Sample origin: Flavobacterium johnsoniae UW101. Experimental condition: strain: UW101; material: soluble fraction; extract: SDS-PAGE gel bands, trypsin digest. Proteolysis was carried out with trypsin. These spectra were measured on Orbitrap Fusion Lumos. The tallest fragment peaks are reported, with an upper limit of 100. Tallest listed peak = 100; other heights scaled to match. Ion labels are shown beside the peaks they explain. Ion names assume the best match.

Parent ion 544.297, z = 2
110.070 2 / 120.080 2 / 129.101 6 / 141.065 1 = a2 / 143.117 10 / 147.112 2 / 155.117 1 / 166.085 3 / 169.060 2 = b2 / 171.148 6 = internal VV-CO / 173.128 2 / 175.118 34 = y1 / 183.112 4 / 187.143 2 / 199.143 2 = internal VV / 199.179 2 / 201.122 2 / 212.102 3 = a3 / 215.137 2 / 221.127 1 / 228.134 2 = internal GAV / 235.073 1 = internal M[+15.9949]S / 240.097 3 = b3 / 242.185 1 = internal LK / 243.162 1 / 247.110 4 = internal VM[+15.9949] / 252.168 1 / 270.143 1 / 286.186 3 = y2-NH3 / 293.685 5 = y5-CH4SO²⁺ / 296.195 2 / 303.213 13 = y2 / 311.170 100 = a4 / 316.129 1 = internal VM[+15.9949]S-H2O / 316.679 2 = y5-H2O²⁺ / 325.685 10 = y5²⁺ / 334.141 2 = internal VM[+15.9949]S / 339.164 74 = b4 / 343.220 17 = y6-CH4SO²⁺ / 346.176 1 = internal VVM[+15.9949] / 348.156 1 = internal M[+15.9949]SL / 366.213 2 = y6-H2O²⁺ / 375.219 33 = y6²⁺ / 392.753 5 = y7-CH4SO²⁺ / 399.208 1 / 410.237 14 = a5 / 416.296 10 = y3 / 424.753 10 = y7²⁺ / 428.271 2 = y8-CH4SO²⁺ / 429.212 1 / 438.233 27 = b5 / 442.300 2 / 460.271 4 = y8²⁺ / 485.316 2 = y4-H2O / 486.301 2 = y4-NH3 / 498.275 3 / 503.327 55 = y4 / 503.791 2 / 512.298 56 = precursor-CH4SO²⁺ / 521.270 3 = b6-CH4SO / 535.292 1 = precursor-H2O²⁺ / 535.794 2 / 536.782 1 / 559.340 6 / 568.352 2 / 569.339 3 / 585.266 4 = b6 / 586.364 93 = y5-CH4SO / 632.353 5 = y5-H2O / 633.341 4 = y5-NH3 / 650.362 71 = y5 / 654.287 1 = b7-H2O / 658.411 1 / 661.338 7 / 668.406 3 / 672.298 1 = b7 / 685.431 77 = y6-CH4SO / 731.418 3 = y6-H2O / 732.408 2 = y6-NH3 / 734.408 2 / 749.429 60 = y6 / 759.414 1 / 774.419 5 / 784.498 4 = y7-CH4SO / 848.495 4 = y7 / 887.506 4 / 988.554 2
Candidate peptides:
1) [-17.0265]-QGAVVM[+15.9949]SLKR	99%
Mods: cyclisation to pyroglutamate on the N-terminus and oxidation on M6; Formula: C46H82N14O14S; Calculated monoisotopic mass: 1086.5856 Da; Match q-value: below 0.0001; Source protein: Aspartate kinase (Fjoh_1216, A5FKM7); Residues: 50-59; Residues whose order the peaks leave open: Q1-G2
Probably mixed in: VTILYVSHR (2+), giving b2 201.12, y3 399.21, y4 498.28, y5 661.34, y6 774.42, y7 887.51, y8 988.55